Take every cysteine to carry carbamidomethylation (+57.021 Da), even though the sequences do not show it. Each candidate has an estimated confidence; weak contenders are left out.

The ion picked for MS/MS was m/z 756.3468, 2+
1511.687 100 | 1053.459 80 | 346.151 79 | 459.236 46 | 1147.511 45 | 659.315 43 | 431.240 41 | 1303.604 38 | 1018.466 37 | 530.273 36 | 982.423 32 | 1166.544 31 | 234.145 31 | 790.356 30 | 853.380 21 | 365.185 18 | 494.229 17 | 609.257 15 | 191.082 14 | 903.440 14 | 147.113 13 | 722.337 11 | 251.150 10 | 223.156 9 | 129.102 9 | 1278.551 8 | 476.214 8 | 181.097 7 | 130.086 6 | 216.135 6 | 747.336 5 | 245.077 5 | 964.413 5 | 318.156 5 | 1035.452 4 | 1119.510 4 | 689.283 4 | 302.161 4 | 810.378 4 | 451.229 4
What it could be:
#1 (-17.03)-QPHLAEMLDEMSK (99%)
Intensity explained: 99%
Backbone bonds with an ion: 11 of 12
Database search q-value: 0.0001
Measured neutral mass: 1510.679 Da
Peak annotations:
y1-18 129.102
y1-17 130.086
y1 147.113
a2 181.097
b2-18 191.082
y2-18 216.135
int HL-28 223.156
y2 234.145
int DE 245.077
int HL 251.150
a3 318.156
b3 346.151
y3 365.185
a4 431.240
int HLAE 451.229
b4 459.236
y4-18 476.214
y4 494.229
b5 530.273
y5 609.257
b6 659.315
y6 722.337
p-18^2 747.336
b7 790.356
y7 853.380
b8 903.440
y8-18 964.413
y8 982.423
b9 1018.466
y9-18 1035.452
y9 1053.459
a10 1119.510
b10 1147.511
y10 1166.544
b11 1278.551
y11 1303.604
p 1511.687

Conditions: Organisms in this study: Spodoptera frugiperda and Trichoplusia ni. The sample: strain: High Five; material: cells; extract: tryptic peptides, high pH reversed-phase prefractionated; method: MaxQuant Andromeda peak list, HCD FTMS. The protease used was trypsin. Charge deconvolution was applied to those fragments whose charge was readable.